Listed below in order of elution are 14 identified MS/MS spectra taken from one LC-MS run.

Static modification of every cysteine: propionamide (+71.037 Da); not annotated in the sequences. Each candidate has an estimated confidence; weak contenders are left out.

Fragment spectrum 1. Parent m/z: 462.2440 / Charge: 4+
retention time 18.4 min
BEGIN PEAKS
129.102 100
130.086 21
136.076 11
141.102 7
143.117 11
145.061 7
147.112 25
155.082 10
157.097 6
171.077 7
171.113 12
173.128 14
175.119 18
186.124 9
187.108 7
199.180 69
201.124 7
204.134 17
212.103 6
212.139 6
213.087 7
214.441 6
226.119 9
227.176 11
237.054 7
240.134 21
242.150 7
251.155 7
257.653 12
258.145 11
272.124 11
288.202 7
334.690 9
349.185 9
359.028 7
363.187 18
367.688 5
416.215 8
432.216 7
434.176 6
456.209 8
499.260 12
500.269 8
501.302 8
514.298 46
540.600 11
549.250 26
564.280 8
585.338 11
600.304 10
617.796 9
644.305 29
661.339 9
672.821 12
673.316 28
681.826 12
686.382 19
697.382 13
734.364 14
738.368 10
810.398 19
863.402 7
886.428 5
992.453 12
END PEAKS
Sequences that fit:
* IIGSIQNKEEGKGESEK: 0.99
Elemental formula: C77H132N22O30; Cleavages seen: 10 of 16
Explained peaks: 129.102 -> y1-H2O+, 199.180 -> a2+, 673.316 -> y12-NH3++, 549.250 -> y5+, 147.112 -> y1+, 130.086 -> y1-NH3+, 810.398 -> y15++, 363.187 -> y3+, 734.364 -> y7+, 681.826 -> y12++, 992.453 -> y9+, 672.821 -> y12-H2O++, 227.176 -> b2+, 258.145 -> y2-H2O+, 540.600 -> y15+++, 738.368 -> y13++, 617.796 -> y11++, 863.402 -> y8+, 432.216 -> y8++, 367.688 -> y7++

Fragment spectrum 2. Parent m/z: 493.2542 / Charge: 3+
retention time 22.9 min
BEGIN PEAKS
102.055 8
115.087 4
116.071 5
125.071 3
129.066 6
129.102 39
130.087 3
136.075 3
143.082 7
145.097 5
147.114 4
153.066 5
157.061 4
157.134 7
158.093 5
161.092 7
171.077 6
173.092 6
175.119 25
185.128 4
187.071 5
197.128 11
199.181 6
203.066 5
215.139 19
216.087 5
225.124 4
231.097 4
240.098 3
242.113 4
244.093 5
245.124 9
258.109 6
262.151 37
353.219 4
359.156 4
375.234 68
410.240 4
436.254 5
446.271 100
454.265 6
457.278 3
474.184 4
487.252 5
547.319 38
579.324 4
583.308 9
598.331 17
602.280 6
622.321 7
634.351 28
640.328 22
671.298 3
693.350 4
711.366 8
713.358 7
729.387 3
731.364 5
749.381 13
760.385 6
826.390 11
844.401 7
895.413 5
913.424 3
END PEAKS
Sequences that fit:
* ELKTEGADSTAISR: 0.99
Elemental formula: C60H104N18O25; Cleavages seen: 7 of 13
Explained peaks: 446.271 -> y4+, 375.234 -> y3+, 547.319 -> y5+, 262.151 -> y2+, 634.351 -> y6+, 175.119 -> y1+, 640.328 -> b6-H2O+, 215.139 -> a2+, 749.381 -> y7+, 826.390 -> b8-H2O+, 583.308 -> b5-H2O+, 245.124 -> y2-NH3+, 711.366 -> b7-H2O+, 102.055 -> a1+, 844.401 -> b8+, 157.134 -> internal AI-CO, 454.265 -> b4-H2O+, 258.109 -> internal EGA, 173.092 -> internal TA, 129.066 -> internal GA, 244.093 -> internal GAD, 203.066 -> internal DS, 145.097 -> internal TA-CO, 487.252 -> precursor-H2O+++, 187.071 -> internal EG, 731.364 -> y7-H2O+, 158.093 -> y1-NH3+, 185.128 -> internal AI, 353.219 -> b3-H2O+, 231.097 -> internal TE, 225.124 -> b2-H2O+, 359.156 -> internal TEGA, 913.424 -> b9-H2O+, 240.098 -> internal EGA-H2O

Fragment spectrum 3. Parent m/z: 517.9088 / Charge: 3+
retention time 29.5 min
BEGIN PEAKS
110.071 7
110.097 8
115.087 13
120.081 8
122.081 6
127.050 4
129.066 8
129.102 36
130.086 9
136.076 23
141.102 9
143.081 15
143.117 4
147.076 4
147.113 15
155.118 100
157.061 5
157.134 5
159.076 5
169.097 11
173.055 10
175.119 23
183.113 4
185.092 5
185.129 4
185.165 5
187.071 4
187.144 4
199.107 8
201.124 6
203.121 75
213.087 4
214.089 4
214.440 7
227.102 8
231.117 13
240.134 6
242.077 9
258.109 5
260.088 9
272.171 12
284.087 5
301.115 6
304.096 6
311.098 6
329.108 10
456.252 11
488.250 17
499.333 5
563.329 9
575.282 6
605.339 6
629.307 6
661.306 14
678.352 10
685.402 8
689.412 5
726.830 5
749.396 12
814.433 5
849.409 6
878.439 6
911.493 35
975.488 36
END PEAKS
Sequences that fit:
* VMGDSSPEADKLM[+15.9949]R: 0.99
Elemental formula: C62H106N18O24S2; Cleavages seen: 8 of 13
Explained peaks: 203.121 -> a2+, 975.488 -> y8+, 911.493 -> y8-CH4SO+, 175.119 -> y1+, 488.250 -> y8++, 661.306 -> y12++, 231.117 -> b2+, 749.396 -> y6+, 456.252 -> y8-CH4SO++, 260.088 -> internal GDS, 242.077 -> internal GDS-H2O, 563.329 -> y4+, 685.402 -> y6-CH4SO+, 878.439 -> y7+, 304.096 -> internal MGD, 575.282 -> y10++, 629.307 -> y12-CH4SO++, 499.333 -> y4-CH4SO+, 726.830 -> y13++

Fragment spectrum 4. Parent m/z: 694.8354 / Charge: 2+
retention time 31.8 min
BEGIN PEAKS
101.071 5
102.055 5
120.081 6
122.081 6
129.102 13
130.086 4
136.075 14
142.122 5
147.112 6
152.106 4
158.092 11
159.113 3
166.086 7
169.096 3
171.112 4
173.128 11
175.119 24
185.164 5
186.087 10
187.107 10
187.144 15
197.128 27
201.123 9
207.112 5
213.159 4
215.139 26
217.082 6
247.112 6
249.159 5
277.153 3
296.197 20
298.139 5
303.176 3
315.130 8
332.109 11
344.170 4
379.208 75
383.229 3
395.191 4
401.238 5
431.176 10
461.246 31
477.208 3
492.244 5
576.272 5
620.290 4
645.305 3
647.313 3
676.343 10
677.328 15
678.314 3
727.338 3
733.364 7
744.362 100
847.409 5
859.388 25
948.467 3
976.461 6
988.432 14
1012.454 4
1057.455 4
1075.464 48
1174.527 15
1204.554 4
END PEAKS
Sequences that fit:
* LTVSEDPADGTQR: 0.99
Elemental formula: C56H93N17O24; Cleavages seen: 10 of 12
Explained peaks: 744.362 -> y7+, 1075.464 -> y10+, 461.246 -> y4+, 197.128 -> b2-H2O+, 215.139 -> b2+, 859.388 -> y8+, 175.119 -> y1+, 296.197 -> b3-H2O+, 187.144 -> a2+, 1174.527 -> y11+, 988.432 -> y9+, 158.092 -> y1-NH3+, 173.128 -> internal TV-CO, 332.109 -> internal SED, 187.107 -> internal VS, 431.176 -> internal VSED, 201.123 -> internal TV, 217.082 -> internal SE, 101.071 -> imm(Q), 102.055 -> imm(E), 576.272 -> y5+, 401.238 -> b4+, 1057.455 -> y10-H2O+, 645.305 -> b6+, 159.113 -> internal VS-CO, 727.338 -> y7-NH3+, 169.096 -> internal PA, 303.176 -> y2+, 383.229 -> b4-H2O+, 647.313 -> y6+

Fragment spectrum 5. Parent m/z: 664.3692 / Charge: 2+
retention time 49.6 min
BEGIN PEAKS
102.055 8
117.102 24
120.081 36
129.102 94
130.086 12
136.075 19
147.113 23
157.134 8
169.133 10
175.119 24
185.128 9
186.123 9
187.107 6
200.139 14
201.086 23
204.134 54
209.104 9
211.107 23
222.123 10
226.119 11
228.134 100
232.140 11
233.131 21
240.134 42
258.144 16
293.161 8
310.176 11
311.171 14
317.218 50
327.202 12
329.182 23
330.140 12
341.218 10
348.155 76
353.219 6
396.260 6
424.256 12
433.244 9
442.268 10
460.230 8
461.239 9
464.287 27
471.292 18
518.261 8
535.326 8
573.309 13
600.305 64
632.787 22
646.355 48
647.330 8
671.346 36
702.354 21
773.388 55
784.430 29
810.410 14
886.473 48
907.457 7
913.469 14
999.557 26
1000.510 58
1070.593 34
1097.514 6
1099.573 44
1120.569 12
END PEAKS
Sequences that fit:
* EKALLAEINNGR: 0.99
Elemental formula: C56H98N18O19; Cleavages seen: 9 of 11
Explained peaks: 773.388 -> y7+, 886.473 -> y8+, 240.134 -> b2-H2O+, 1070.593 -> y10+, 999.557 -> y9+, 175.119 -> y1+, 329.182 -> b3+, 702.354 -> y6+, 258.144 -> b2+, 311.171 -> b3-H2O+, 573.309 -> y5+, 424.256 -> b4-H2O+, 232.140 -> y2+, 442.268 -> b4+, 102.055 -> a1+, 460.230 -> y4+

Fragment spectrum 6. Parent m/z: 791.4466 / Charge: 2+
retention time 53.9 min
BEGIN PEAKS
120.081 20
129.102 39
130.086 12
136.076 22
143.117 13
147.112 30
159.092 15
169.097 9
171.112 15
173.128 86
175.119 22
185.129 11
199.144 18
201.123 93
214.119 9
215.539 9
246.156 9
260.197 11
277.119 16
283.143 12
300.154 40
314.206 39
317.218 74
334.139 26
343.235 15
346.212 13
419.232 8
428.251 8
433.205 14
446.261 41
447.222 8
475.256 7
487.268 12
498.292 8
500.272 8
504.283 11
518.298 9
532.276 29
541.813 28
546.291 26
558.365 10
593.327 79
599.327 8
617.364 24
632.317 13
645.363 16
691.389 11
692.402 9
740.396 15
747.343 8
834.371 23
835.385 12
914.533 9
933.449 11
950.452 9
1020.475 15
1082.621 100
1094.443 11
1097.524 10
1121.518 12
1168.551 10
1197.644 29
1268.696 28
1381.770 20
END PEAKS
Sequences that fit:
* TVLADPANLESKPVK: 0.99
Elemental formula: C70H120N18O23; Cleavages seen: 8 of 14
Explained peaks: 1082.621 -> y10+, 201.123 -> b2+, 173.128 -> a2+, 300.154 -> internal LAD, 129.102 -> y1-H2O+, 314.206 -> b3+, 147.112 -> y1+, 1197.644 -> y11+, 1268.696 -> y12+, 541.813 -> y10++, 1381.770 -> y13+, 343.235 -> y3+, 283.143 -> internal PAN, 130.086 -> y1-NH3+, 691.389 -> y13++, 558.365 -> y5+, 914.533 -> y8+, 500.272 -> b5+, 599.327 -> y11++

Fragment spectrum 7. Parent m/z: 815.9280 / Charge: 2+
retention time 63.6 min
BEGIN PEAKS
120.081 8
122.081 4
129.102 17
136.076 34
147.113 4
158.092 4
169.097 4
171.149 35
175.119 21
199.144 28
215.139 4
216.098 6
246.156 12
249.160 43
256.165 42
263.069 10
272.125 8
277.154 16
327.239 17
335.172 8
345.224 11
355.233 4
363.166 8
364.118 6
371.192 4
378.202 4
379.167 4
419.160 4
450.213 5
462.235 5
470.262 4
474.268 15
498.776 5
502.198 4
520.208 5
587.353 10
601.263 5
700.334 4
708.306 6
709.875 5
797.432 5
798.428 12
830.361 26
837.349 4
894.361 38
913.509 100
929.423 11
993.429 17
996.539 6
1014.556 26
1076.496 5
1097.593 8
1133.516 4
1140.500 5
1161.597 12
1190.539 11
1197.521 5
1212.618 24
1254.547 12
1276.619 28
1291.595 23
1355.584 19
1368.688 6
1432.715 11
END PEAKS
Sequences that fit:
* VVGVDM[+15.9949]TPTQIEVAR: 0.99
Elemental formula: C69H119N19O24S; Cleavages seen: 11 of 14
Explained peaks: 913.509 -> y8+, 256.165 -> b3+, 171.149 -> a2+, 1276.619 -> y11+, 199.144 -> b2+, 1014.556 -> y9+, 1212.618 -> y11-CH4SO+, 175.119 -> y1+, 327.239 -> a4+, 474.268 -> y4+, 246.156 -> y2+, 1161.597 -> y10+, 345.224 -> y3+, 1432.715 -> y13+, 263.069 -> internal DM[+15.9949], 587.353 -> y5+, 1097.593 -> y10-CH4SO+, 272.125 -> internal GVD, 1368.688 -> b13-NH3+, 364.118 -> internal DM[+15.9949]T, 996.539 -> y9-H2O+, 498.776 -> y9-H2O++, 700.334 -> b7-H2O+, 371.192 -> internal QIE, 419.160 -> internal GVDM[+15.9949], 158.092 -> y1-NH3+, 470.262 -> b5+, 355.233 -> b4+
Further peaks fit a co-eluting peptide: YITGGFVGEEEAGM[+15.9949]R/2 at m/z 816.37, with 277.154 -> b2+, 378.202 -> b3+, 450.213 -> y4+, 894.361 -> y8+, 993.429 -> y9+, 1140.500 -> y10+, 1197.521 -> y11+, 1254.547 -> y12+, 1355.584 -> y13+

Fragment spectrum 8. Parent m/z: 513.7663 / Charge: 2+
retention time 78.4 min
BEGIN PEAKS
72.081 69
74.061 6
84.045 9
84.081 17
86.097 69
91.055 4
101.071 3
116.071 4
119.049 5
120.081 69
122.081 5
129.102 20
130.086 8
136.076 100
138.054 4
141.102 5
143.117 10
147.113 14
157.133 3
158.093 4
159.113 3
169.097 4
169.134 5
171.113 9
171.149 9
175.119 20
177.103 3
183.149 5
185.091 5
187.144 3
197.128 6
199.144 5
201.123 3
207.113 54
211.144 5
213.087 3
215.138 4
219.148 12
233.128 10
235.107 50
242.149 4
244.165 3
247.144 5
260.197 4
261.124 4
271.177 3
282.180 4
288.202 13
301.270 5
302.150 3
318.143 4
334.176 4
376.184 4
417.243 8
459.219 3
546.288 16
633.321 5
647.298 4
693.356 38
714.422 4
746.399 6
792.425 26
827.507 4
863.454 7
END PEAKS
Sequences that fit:
* YAVFEELR: 0.99
Elemental formula: C48H71N11O14; Cleavages seen: 7 of 7
Explained peaks: 136.076 -> imm(Y), 120.081 -> imm(F), 86.097 -> imm(L/I), 72.081 -> imm(V), 207.113 -> a2+, 235.107 -> b2+, 693.356 -> y5+, 792.425 -> y6+, 175.119 -> y1+, 546.288 -> y4+, 288.202 -> y2+, 219.148 -> internal VF-CO, 143.117 -> internal AV-CO, 171.113 -> internal AV, 84.045 -> imm(E-H2O), 417.243 -> y3+, 863.454 -> y7+, 247.144 -> internal VF, 376.184 -> internal VFE, 158.093 -> y1-NH3+, 334.176 -> b3+, 271.177 -> y2-NH3+

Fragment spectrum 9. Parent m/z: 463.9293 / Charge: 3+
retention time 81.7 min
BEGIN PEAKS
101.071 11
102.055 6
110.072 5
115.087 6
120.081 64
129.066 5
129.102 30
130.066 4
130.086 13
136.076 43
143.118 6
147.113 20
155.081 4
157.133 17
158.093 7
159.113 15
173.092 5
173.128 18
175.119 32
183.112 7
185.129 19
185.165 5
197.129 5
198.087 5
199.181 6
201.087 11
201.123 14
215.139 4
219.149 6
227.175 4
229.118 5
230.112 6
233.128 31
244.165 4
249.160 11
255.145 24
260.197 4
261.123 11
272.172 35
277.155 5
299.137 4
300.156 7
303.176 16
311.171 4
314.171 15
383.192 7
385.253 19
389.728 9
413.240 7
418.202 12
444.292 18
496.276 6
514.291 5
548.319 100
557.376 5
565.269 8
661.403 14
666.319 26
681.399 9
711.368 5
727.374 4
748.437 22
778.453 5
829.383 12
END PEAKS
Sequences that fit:
* IAEVTQSIYIPR: 0.99
Elemental formula: C63H104N16O19; Cleavages seen: 10 of 11
Explained peaks: 548.319 -> y4+, 136.076 -> imm(Y), 272.172 -> y2+, 175.119 -> y1+, 255.145 -> y2-NH3+, 748.437 -> y6+, 385.253 -> y3+, 185.129 -> b2+, 173.128 -> internal VT-CO, 157.133 -> a2+, 314.171 -> b3+, 201.123 -> internal VT, 661.403 -> y5+, 101.071 -> imm(Q), 201.087 -> internal AE, 249.160 -> internal IY-CO, 413.240 -> b4+, 300.156 -> internal AEV, 183.112 -> internal VT-H2O, 158.093 -> y1-NH3+, 230.112 -> internal TQ, 102.055 -> imm(E), 496.276 -> b5-H2O+, 229.118 -> internal EV, 277.155 -> internal IY, 173.092 -> internal AE-CO, 711.368 -> b7-H2O+, 514.291 -> b5+

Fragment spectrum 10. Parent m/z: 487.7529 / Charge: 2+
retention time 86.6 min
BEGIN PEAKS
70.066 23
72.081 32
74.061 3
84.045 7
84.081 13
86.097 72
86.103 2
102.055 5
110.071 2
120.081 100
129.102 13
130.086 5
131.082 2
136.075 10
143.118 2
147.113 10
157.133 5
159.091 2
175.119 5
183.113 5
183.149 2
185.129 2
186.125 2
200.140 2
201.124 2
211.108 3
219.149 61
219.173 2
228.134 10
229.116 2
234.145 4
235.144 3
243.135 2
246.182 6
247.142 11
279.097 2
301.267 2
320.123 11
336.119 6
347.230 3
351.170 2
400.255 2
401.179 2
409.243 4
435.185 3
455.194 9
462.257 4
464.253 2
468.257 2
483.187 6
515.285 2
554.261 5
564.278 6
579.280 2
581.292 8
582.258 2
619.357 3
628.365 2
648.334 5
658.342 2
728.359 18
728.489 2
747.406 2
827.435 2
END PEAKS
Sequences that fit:
* FVFGDYVK: 0.99
Elemental formula: C49H67N9O12; Cleavages seen: 6 of 7
Explained peaks: 120.081 -> imm(F), 219.149 -> a2+, 72.081 -> imm(V), 728.359 -> y6+, 84.081 -> imm(K-NH3), 129.102 -> y1-H2O+, 320.123 -> internal FGD, 247.142 -> b2+, 136.075 -> imm(Y), 147.113 -> y1+, 581.292 -> y5+, 336.119 -> internal GDY, 246.182 -> y2+, 483.187 -> internal FGDY, 130.086 -> y1-NH3+, 409.243 -> y3+, 435.185 -> internal GDYV, 279.097 -> internal DY, 827.435 -> y7+
Further peaks fit a co-eluting peptide: KATVEEIIDLGM[+15.9949]K/3 at m/z 488.27, with 200.140 -> b2+, 351.170 -> y3+, 400.255 -> b4+, 464.253 -> y4+, 579.280 -> y5+, 658.342 -> b6+

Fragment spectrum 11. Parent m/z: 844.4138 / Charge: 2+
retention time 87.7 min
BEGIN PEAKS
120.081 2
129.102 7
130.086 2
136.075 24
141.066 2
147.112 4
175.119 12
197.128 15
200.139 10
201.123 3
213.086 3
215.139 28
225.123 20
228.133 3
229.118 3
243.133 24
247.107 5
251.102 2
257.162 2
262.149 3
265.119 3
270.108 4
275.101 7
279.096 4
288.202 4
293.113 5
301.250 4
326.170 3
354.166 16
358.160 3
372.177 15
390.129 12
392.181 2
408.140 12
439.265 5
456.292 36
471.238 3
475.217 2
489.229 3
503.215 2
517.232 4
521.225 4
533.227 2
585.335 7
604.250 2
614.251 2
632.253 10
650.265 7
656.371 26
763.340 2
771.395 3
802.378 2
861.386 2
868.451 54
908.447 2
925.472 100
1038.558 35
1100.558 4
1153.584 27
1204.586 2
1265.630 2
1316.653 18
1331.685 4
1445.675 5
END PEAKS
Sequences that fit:
* ELEYDLGPDAEPALR: 0.99
Elemental formula: C74H114N18O27; Cleavages seen: 12 of 14
Explained peaks: 925.472 -> y9+, 868.451 -> y8+, 456.292 -> y4+, 1038.558 -> y10+, 215.139 -> a2+, 1153.584 -> y11+, 656.371 -> y6+, 243.133 -> b2+, 136.075 -> imm(Y), 225.123 -> b2-H2O+, 1316.653 -> y12+, 354.166 -> b3-H2O+, 372.177 -> b3+, 408.140 -> internal EYD, 390.129 -> internal EYD-H2O, 175.119 -> y1+, 632.253 -> b5-H2O+, 650.265 -> b5+, 275.101 -> internal EY-H2O, 585.335 -> y5+, 293.113 -> internal EY, 1445.675 -> y13+, 439.265 -> y4-NH3+, 270.108 -> internal GPD, 521.225 -> internal LEYD, 288.202 -> y2+, 517.232 -> b4-H2O+, 279.096 -> internal YD, 201.123 -> internal DL-CO, 771.395 -> y7+, 265.119 -> internal EY-CO, 213.086 -> internal PD, 229.118 -> internal DL, 392.181 -> internal YDL, 908.447 -> y9-NH3+, 251.102 -> internal YD-CO

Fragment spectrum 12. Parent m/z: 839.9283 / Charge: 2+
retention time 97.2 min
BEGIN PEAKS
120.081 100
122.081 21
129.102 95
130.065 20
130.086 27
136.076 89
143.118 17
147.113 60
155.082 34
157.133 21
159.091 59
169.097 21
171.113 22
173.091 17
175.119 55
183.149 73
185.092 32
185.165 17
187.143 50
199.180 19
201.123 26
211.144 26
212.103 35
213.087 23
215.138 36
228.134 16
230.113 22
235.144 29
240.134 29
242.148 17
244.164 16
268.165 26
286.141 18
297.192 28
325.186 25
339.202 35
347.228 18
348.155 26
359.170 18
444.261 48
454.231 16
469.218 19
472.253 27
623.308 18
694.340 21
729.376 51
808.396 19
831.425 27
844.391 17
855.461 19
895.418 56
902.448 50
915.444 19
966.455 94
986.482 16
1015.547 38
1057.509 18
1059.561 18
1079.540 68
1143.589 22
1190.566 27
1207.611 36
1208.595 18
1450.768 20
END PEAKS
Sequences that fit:
* FGGPIQLASNAM[+15.9949]ESLK: 0.99
Elemental formula: C73H119N19O24S; Cleavages seen: 10 of 15
Explained peaks: 120.081 -> imm(F), 129.102 -> y1-H2O+, 966.455 -> y9+, 1079.540 -> y10+, 147.113 -> y1+, 895.418 -> y8+, 729.376 -> y14-NH3++, 444.261 -> a5+, 1015.547 -> y10-CH4SO+, 1207.611 -> y11+, 339.202 -> internal PIQ, 212.103 -> internal GGP, 1190.566 -> y11-NH3+, 130.086 -> y1-NH3+, 831.425 -> precursor-NH3++, 472.253 -> b5+, 268.165 -> internal GPI, 325.186 -> internal GGPI, 694.340 -> y6+, 808.396 -> y7+, 347.228 -> y3+, 623.308 -> y5+, 359.170 -> b4+

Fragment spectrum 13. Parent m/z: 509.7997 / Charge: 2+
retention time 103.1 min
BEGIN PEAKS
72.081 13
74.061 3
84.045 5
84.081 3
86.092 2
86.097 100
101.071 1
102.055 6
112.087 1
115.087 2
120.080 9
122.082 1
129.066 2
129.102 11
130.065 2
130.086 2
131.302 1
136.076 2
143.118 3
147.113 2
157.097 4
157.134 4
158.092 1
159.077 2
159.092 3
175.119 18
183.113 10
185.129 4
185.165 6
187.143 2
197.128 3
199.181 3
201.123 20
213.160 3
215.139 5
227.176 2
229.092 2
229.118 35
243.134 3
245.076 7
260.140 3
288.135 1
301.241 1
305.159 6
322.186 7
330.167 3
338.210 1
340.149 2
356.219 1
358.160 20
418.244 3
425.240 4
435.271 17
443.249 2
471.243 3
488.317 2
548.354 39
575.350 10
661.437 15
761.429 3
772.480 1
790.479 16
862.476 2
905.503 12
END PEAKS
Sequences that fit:
* LDEIIIFR: 0.99
Elemental formula: C48H79N11O13; Cleavages seen: 7 of 7
Explained peaks: 86.097 -> imm(L/I), 548.354 -> y4+, 229.118 -> b2+, 201.123 -> a2+, 358.160 -> b3+, 175.119 -> y1+, 435.271 -> y3+, 790.479 -> y6+, 661.437 -> y5+, 905.503 -> y7+, 120.080 -> imm(F), 322.186 -> y2+, 245.076 -> internal DE, 305.159 -> y2-NH3+, 102.055 -> imm(E), 215.139 -> internal EI-CO, 84.045 -> imm(E-H2O), 199.181 -> internal II-CO, 243.134 -> internal EI, 471.243 -> b4+, 330.167 -> a3+, 418.244 -> y3-NH3+, 340.149 -> b3-H2O+, 227.176 -> internal II, 443.249 -> a4+, 158.092 -> y1-NH3+, 112.087 -> imm(R-NH3), 356.219 -> internal EII

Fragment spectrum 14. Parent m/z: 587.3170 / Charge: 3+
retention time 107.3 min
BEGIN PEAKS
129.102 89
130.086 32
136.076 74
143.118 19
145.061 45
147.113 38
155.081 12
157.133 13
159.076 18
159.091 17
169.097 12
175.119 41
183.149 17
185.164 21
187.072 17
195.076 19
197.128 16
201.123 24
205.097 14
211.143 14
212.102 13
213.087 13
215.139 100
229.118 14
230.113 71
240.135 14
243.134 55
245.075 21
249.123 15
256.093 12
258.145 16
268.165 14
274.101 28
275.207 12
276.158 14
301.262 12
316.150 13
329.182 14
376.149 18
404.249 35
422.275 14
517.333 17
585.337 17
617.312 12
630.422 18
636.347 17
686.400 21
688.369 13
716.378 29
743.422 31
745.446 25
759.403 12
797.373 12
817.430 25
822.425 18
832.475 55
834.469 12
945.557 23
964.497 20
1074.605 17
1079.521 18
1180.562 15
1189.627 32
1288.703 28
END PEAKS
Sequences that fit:
* LETQVDELSDLIKEK: 0.99
Elemental formula: C76H130N18O29; Cleavages seen: 12 of 14
Explained peaks: 215.139 -> a2+, 129.102 -> y1-H2O+, 832.475 -> y7+, 243.134 -> b2+, 147.113 -> y1+, 404.249 -> y3+, 1189.627 -> y10+, 130.086 -> y1-NH3+, 1288.703 -> y11+, 745.446 -> y6+, 945.557 -> y8+, 630.422 -> y5+, 1074.605 -> y9+, 517.333 -> y4+, 636.347 -> y11-NH3++, 258.145 -> y2-H2O+, 276.158 -> y2+, 329.182 -> internal TQV, 316.150 -> internal LSD, 759.403 -> y13++, 797.373 -> b7-H2O+

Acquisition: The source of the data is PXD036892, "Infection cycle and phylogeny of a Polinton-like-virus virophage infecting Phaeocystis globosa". Sample details: method: Q Exactive HF. Enzymatic digestion was performed using trypsin. The fragmentation method was HCD.